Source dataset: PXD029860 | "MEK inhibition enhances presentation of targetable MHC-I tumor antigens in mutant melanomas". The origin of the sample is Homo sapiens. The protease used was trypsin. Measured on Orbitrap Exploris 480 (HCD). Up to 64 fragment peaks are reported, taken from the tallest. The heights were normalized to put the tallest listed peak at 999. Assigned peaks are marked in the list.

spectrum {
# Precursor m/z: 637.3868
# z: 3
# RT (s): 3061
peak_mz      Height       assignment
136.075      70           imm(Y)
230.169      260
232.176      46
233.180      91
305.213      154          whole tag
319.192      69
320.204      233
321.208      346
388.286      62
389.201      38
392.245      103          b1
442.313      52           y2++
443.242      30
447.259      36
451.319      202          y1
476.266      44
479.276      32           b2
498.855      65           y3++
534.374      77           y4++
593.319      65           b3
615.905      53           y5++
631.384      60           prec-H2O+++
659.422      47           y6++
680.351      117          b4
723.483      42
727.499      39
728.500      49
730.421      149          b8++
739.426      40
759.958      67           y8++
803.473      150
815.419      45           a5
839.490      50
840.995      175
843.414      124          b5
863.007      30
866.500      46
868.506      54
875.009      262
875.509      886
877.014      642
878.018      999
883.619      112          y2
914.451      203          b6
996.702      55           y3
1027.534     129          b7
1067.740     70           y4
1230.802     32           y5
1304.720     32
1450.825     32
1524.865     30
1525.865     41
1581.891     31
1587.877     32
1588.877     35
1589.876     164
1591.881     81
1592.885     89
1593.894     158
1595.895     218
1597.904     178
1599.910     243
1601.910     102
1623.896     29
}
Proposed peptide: (+304.21)-SSNSYAIK(+304.21)K(+304.21)
Match confidence: high, 99%
PTMs: a TMTpro tag on the N-terminus, a TMTpro tag on K8 and a TMTpro tag on K9; Share of listed intensity explained: 25%; Observed mass: 1909.139 Da; Residues whose order the peaks leave open: none